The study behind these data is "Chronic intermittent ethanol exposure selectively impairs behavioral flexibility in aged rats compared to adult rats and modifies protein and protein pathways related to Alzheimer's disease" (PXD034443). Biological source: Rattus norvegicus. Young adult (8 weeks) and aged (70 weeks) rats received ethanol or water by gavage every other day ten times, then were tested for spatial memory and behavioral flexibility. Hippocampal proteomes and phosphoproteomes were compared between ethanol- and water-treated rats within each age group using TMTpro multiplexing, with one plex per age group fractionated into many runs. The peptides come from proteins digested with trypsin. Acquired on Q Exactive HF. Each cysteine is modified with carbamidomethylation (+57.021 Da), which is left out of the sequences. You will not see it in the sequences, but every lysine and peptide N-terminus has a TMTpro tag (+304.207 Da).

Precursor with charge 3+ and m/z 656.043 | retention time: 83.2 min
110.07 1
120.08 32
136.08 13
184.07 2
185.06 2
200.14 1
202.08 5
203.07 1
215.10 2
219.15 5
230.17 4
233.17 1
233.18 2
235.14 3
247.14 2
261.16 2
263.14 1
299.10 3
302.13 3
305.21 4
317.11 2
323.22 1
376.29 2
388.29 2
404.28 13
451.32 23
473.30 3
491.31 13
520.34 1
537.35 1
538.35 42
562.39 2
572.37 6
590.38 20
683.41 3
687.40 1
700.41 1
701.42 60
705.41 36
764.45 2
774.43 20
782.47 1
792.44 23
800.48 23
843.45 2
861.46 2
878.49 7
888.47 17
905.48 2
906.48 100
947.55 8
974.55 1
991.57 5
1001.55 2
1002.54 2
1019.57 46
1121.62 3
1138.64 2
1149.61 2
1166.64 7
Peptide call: VSVDSNLFVYSK 99%
Molecular formula: C78[13C]14H146N16[15N]4O26; Monoisotopic mass: 1965.1068 Da; Matched intensity: 96%; Cleavages seen: 11 of 11; Species: Rattus norvegicus; Neutral mass: 1965.107 Da
Peak assignments:
110.07 1 none
120.08 32 imm(F)
136.08 13 imm(Y)
184.07 2 internal-SN-H2O
185.06 2 internal-DS-H2O
200.14 1 none
202.08 5 internal-SN
203.07 1 internal-DS
215.10 2 internal-VD
219.15 5 internal-FV-CO
230.17 4 none
233.17 1 internal-LF-CO
233.18 2 none
235.14 3 internal-VY-CO
247.14 2 internal-FV
261.16 2 internal-LF
263.14 1 internal-VY
299.10 3 internal-DSN-H2O
302.13 3 internal-SVD
305.21 4 cleaved tag
317.11 2 internal-DSN
323.22 1 none
376.29 2 a1
388.29 2 none
404.28 13 b1
451.32 23 y1
473.30 3 b2-H2O
491.31 13 b2
520.34 1 y2-H2O
537.35 1 none
538.35 42 y2
562.39 2 a3
572.37 6 b3-H2O
590.38 20 b3
683.41 3 y3-H2O
687.40 1 b4-H2O
700.41 1 none
701.42 60 y3
705.41 36 b4
764.45 2 a5
774.43 20 b5-H2O
782.47 1 y4-H2O
792.44 23 b5
800.48 23 y4
843.45 2 none
861.46 2 none
878.49 7 a6
888.47 17 b6-H2O
905.48 2 none
906.48 100 b6
947.55 8 y5
974.55 1 none
991.57 5 a7
1001.55 2 b7-H2O
1002.54 2 b7-NH3
1019.57 46 b7
1121.62 3 none
1138.64 2 a8
1149.61 2 b8-NH3
1166.64 7 b8